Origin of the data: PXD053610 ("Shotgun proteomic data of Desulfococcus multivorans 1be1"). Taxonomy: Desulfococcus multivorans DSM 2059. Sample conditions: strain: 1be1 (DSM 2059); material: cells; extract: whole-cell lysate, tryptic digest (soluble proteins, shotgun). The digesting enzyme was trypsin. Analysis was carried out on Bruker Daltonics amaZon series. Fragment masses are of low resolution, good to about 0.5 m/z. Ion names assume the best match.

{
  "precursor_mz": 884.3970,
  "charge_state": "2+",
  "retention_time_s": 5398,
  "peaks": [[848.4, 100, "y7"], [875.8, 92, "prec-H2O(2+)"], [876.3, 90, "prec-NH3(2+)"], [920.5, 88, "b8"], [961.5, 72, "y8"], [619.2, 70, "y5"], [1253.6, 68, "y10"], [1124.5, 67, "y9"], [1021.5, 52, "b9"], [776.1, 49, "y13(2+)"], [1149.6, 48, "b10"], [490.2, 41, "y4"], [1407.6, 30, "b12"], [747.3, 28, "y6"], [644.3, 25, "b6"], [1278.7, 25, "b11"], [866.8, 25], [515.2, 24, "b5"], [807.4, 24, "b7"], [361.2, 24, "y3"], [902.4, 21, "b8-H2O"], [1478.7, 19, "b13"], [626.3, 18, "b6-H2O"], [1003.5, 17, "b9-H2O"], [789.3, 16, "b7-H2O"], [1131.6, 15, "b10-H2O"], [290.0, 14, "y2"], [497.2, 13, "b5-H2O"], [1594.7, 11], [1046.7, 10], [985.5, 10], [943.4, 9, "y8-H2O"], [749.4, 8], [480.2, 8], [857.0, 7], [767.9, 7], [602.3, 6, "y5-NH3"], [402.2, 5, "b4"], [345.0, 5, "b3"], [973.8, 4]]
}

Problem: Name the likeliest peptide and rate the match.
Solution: TDQGIEYLTQEEADR (firm, 99%)